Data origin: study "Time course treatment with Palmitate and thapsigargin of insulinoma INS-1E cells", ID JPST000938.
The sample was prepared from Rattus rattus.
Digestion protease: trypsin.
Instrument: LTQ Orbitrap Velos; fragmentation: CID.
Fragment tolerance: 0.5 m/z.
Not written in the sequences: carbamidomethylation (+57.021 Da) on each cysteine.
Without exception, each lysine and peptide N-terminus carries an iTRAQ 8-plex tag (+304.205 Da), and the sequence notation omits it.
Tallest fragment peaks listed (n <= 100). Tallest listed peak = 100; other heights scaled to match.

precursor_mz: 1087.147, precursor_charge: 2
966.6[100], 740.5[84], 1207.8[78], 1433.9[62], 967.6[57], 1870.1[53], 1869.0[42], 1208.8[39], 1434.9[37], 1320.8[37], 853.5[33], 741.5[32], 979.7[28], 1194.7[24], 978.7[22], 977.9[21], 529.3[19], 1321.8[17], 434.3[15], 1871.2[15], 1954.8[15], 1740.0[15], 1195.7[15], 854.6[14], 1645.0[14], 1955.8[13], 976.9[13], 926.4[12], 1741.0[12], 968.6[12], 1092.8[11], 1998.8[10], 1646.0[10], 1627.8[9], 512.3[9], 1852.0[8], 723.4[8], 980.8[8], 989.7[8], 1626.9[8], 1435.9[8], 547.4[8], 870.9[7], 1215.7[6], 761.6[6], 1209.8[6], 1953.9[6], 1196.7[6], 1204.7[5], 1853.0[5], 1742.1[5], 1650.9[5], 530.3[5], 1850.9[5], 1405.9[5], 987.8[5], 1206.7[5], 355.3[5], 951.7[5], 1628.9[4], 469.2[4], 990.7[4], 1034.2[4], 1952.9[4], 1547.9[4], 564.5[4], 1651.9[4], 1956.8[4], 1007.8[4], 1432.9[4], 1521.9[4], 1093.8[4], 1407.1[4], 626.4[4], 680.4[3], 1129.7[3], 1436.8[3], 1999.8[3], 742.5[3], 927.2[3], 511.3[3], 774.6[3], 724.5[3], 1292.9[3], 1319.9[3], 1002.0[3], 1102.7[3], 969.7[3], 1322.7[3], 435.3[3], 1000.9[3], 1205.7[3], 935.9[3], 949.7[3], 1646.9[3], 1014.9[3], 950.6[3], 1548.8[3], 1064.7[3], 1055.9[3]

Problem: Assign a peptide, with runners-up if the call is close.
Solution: ELKIDIIPNPQER (high, 99%)

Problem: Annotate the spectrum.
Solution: 434.3 = b1, 435.3 = b1 iso1, 511.3 = y4-H2O, 512.3 = y4-NH3, 529.3 = y4, 530.3 = y4 iso1, 547.4 = b2, 626.4 = y5-NH3, 723.4 = y6-NH3, 724.5 = y6-NH3 iso1, 740.5 = y6, 741.5 = y6 iso1, 853.5 = y7, 854.6 = y7 iso1, 951.7 = a3, 966.6 = y8, 967.6 = y8 iso1, 979.7 = b3, 980.8 = b3 iso1, 1092.8 = b4, 1093.8 = b4 iso1, 1194.7 = y10, 1195.7 = y10 iso1, 1207.8 = b5, 1208.8 = b5 iso1, 1292.9 = a6, 1320.8 = b6, 1321.8 = b6 iso1, 1405.9 = a7, 1433.9 = b7, 1434.9 = b7 iso1, 1645.0 = b9, 1646.0 = b9 iso1, 1740.0 = y12, 1741.0 = y12 iso1, 1742.1 = b10, 1852.0 = b11-H2O, 1853.0 = b11-H2O iso1, 1870.1 = b11, 1871.2 = b11 iso1

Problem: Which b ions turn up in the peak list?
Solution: b1, b2, b3, b4, b5, b6, b7, b9, b10 and b11.

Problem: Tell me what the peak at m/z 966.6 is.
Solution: m/z 966.6 represents y8, namely the last 8 residues (IIPNPQER), charge 1+.

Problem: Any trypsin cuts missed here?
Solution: The chain stayed uncut after K3, which makes 1.